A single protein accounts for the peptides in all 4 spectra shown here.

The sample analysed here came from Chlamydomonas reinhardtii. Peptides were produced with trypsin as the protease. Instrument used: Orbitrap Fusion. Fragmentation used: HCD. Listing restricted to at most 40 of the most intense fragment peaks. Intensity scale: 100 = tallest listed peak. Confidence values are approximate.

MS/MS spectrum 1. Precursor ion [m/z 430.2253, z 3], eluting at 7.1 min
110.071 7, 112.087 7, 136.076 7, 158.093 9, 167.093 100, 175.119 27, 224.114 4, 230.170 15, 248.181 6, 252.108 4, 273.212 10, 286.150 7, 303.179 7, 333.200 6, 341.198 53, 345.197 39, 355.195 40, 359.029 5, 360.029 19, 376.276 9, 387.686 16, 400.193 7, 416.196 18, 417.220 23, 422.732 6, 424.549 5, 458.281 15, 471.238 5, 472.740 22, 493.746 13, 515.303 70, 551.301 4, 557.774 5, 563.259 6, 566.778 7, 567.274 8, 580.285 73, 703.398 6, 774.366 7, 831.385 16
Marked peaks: 110.07 Imm-H | 112.09 Imm-R-NH3 | 136.08 Imm-Y | 158.09 y1-NH3 | 175.12 y1 | 224.11 int(GH(+57.02)-CO) | 230.17 intact tag | 252.11 int(GH(+57.02)) | 286.15 y2-NH3 | 303.18 y2 | 345.20 b1 | 355.20 b4 2+ | 387.69 y5 2+ | 400.19 y3-NH3 | 416.20 y6 2+ | 417.22 y3 | 424.55 p-NH3 3+ | 458.28 b2 | 472.74 y7 2+ | 493.75 b6 2+ | 515.30 b3 | 557.77 b7 2+ | 563.26 y4-NH3 | 580.29 y4 | 774.37 y5 | 831.39 y6
Rank 1: (+229.16)-DIGH(+57.02)YNQR 90%

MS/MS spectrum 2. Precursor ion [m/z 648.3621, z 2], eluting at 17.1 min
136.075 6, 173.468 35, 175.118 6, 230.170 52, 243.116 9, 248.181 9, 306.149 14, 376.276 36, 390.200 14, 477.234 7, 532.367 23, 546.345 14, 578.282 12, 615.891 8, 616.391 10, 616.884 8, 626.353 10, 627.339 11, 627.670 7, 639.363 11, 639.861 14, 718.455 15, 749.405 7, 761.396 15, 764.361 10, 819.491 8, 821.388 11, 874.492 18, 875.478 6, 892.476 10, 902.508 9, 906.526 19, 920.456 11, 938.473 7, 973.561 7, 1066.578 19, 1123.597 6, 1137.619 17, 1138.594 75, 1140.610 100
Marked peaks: 230.17 intact tag | 376.28 y1 | 390.20 b1 | 477.23 b2 | 532.37 y3 | 578.28 b3 | 639.36 p-H2O 2+ | 639.86 p-H2O 2+ isotope | 764.36 b4 | 819.49 y5 | 821.39 b5 | 906.53 y6 | 920.46 b6
Rank 1: (+229.16)-C(+57.02)STWGVK(+229.16) 99%

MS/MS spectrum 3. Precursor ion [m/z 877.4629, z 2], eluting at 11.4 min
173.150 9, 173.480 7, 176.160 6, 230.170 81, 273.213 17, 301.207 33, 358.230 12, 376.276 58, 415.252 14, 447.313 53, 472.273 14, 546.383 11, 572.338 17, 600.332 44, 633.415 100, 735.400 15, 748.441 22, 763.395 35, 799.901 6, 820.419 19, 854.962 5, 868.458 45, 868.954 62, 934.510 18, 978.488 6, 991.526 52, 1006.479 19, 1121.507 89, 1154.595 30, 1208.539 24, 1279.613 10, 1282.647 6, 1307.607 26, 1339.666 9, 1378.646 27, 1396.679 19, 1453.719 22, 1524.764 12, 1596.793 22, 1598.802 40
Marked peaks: 230.17 intact tag | 273.21 a1 | 301.21 b1 | 358.23 b2 | 376.28 y1 | 415.25 b3 | 447.31 y2 | 472.27 b4 | 546.38 y3 | 572.34 a5 | 600.33 b5 | 633.42 y4 | 735.40 a6 | 748.44 y5 | 763.40 b6 | 820.42 b7 | 868.46 p-H2O 2+ | 868.95 p-NH3 2+ | 934.51 y7 | 978.49 a9 | 991.53 y8 | 1006.48 b9 | 1121.51 b10 | 1154.60 y9 | 1208.54 b11 | 1279.61 a12 | 1282.65 y10 | 1307.61 b12 | 1339.67 y11 | 1378.65 b13 | 1453.72 y13
Rank 1: (+229.16)-AGGGQYGGEN(+0.98)SVAK(+229.16) 99%

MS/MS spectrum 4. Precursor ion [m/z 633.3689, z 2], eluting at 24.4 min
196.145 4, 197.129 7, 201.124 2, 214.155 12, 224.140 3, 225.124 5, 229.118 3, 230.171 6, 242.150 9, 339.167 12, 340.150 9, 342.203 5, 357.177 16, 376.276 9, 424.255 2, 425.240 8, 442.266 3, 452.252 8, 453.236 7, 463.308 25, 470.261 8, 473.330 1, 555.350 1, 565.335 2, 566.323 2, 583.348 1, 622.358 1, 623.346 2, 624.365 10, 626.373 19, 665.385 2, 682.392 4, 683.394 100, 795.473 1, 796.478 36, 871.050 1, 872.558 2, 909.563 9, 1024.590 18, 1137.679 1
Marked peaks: 201.12 int(LD-CO) | 214.16 a2 | 224.14 b2-H2O | 225.12 b2-NH3 | 229.12 int(LD) | 230.17 intact tag | 242.15 b2 | 339.17 b3-H2O | 340.15 b3-NH3 | 342.20 y4 2+ | 357.18 b3 | 376.28 y1 | 442.27 a4 | 452.25 b4-H2O | 453.24 b4-NH3 | 463.31 y2 | 470.26 b4 | 555.35 a5 | 565.34 b5-H2O | 566.32 b5-NH3 | 583.35 b5 | 622.36 b6-H2O | 623.35 b6-NH3 | 624.37 p-H2O 2+ | 626.37 y3 | 665.39 y4-H2O | 683.39 y4 | 796.48 y5 | 909.56 y6 | 1024.59 y7 | 1137.68 y8
Rank 1: QLDLLGYSK(+229.16) 99%

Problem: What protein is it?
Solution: Uncharacterized protein (CHLRE_13g577352v5, A0A2K3D081).